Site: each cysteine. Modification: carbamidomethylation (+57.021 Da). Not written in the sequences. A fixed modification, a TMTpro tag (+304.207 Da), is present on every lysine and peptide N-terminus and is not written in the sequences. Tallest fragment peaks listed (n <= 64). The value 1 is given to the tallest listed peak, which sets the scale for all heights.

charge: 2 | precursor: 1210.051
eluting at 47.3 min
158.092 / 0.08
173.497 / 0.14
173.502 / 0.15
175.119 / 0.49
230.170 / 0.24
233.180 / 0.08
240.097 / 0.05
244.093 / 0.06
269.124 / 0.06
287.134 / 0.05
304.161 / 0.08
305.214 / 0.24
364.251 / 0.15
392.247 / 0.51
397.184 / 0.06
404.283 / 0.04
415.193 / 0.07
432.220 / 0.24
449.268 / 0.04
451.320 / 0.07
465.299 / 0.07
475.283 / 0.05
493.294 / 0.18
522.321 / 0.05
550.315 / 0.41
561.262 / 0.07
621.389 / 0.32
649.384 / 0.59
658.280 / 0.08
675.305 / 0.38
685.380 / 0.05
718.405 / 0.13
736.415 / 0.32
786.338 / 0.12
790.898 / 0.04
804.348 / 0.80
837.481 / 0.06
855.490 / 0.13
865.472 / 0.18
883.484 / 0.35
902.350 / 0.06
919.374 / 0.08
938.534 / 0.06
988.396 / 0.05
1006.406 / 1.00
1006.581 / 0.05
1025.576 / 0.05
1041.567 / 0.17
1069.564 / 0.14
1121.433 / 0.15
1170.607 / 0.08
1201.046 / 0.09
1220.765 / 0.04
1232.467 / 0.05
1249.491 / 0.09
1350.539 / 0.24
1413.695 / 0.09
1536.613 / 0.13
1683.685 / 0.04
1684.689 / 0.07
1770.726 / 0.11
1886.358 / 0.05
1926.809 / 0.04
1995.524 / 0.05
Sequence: STGVSFWTQDSDENEQER
Match confidence: very high, 99%
PTMs: only the fixed ones | Molecular formula: C95[13C]7H152N26[15N]2O40 | Calculated monoisotopic mass: 2418.0896 Da | Bond coverage: 17 of 17 | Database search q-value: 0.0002 | Species: Rattus norvegicus | Precursor neutral mass: 2418.087 Da | Order not shown by the fragments: none
Peak identities:
- y1-NH3+, 158.092
- y1+, 175.119
- int QD, 244.093
- y2-NH3+, 287.134
- y2+, 304.161
- intact tag, 305.214
- a1+, 364.251
- b1+, 392.247
- y3-NH3+, 415.193
- y3+, 432.220
- a2+, 465.299
- b2-H2O+, 475.283
- b2+, 493.294
- a3+, 522.321
- b3+, 550.315
- y4+, 561.262
- a4+, 621.389
- b4+, 649.384
- y5-NH3+, 658.280
- y5+, 675.305
- b5-H2O+, 718.405
- b5+, 736.415
- y6-H2O+, 786.338
- y6+, 804.348
- a6+, 855.490
- b6-H2O+, 865.472
- b6+, 883.484
- y7-NH3+, 902.350
- y7+, 919.374
- y8-H2O+, 988.396
- y8+, 1006.406
- a7+, 1041.567
- b7+, 1069.564
- y9+, 1121.433
- b8+, 1170.607
- p-H2O++, 1201.046
- y10-NH3+, 1232.467
- y10+, 1249.491
- y11+, 1350.539
- b10+, 1413.695
- y12+, 1536.613
- y13+, 1683.685
- y13+ isotope, 1684.689
- y14+, 1770.726
- y16+, 1926.809

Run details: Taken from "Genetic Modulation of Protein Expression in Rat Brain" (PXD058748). Sample from Rattus norvegicus. The sample: material: whole brain. Protease: trypsin. The measurements used Orbitrap Fusion as the mass spectrometer and HCD for fragmentation.